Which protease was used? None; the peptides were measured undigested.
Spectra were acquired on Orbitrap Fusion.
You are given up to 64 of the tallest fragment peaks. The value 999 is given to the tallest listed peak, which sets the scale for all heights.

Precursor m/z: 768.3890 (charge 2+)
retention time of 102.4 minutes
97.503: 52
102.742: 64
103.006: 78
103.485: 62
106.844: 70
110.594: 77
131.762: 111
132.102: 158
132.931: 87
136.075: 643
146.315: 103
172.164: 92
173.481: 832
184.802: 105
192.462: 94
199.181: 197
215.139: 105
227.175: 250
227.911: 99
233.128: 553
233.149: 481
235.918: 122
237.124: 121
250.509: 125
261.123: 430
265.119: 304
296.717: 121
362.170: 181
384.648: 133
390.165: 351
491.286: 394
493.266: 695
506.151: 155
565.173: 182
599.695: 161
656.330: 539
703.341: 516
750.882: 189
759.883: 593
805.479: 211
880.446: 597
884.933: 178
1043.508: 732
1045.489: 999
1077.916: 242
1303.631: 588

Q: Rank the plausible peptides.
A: LIYTPYEYPYTL - 0.99

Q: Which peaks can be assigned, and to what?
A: 132.10 is y1 | 233.15 is y2 | 493.27 is y4 | 656.33 is y5 | 1045.49 is y8 | 227.18 is b2 | 491.29 is b4 | 880.45 is b7 | 1043.51 is b8 | 1303.63 is b10 | 215.14 is y2-H2O | 199.18 is a2 | 233.13 is int PY-CO | 237.12 is int YT-CO | 261.12 is int PY | 265.12 is int YT | 362.17 is int YTP | 390.17 is int PYE | 136.08 is immonium Y

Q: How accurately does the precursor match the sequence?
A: Calculated m/z: 768.3871; error: +2.5 ppm.

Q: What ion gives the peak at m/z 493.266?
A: The identity of the m/z 493.266 peak is y4: the last 4 residues (PYTL), charge 1+.